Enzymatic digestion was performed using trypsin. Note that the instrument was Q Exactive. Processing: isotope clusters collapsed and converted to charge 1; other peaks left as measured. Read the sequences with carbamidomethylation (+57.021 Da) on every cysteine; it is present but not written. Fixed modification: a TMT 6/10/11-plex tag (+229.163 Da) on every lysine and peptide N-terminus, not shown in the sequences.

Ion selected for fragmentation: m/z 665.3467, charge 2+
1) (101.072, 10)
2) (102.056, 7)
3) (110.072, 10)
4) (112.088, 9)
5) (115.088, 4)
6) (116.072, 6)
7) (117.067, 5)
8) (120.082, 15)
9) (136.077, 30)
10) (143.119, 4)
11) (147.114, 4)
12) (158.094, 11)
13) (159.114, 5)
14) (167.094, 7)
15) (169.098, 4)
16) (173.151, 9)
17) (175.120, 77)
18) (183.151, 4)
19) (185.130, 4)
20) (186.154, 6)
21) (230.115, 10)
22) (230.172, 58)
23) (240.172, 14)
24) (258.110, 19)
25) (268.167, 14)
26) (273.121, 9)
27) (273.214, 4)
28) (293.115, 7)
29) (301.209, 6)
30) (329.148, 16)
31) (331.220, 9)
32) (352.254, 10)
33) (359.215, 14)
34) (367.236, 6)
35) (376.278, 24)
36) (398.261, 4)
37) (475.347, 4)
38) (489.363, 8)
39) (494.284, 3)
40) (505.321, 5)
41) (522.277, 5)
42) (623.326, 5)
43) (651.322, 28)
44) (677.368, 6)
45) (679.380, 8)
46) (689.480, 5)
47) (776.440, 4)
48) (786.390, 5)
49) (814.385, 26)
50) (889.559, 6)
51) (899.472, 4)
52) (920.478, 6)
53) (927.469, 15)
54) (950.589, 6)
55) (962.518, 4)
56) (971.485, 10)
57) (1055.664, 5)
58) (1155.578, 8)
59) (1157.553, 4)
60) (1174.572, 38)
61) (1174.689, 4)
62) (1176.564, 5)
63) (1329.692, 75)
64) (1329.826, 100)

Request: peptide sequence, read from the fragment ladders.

Precursor: m/z 665.3467; charge: 2+; neutral mass: 1328.679 Da.

y series | from C-terminus | start H2O + H+ (19.018):
y1 175.120: +156.102 = R
y(n) 679.380: +504.260 = a gap, left open
y(n) 971.485: +292.105 = a mass that would fit E + Y
MH+ exceeds the last y ion by 358.20, corresponding to E with the terminal +229.16

b-ion ladder, read starting at the N-terminus, from a single proton (1.007):
b1 359.215: +358.208 = E with the terminal +229.16
b2 522.277: +163.062 = Y
b3 651.322: +129.045 = E
b4 814.385: +163.063 = Y
b5 927.469: +113.084 = L/I
b7 1155.578: +228.109 = a mass that would fit D + L/I, or E + V, or M + P
Remaining mass between the last b ion and MH+ - H2O: 156.10 = R

Result: EYEYL[228.109 Da]R, incomplete where a mass is shown. I and L are not distinguished.

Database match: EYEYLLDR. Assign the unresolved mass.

228.109: LD, 228.111 by calculation
Calculated mass 1328.682 Da; observed 1328.679 Da.

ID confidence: 0.99
What each peak is: 175.120 -> y1 | 679.380 -> y5 | 971.485 -> y7 | 359.215 -> b1 | 522.277 -> b2 | 651.322 -> b3 | 814.385 -> b4 | 927.469 -> b5 | 1155.578 -> b7 | 158.094 -> y1-NH3 | 273.121 -> y2-NH3 | 331.220 -> a1 | 494.284 -> a2 | 623.326 -> a3 | 786.390 -> a4 | 899.472 -> a5 | 1329.692 -> p | 102.056 -> imm(E) | 112.088 -> imm(R-NH3) | 136.077 -> imm(Y) | 230.172 -> tag ion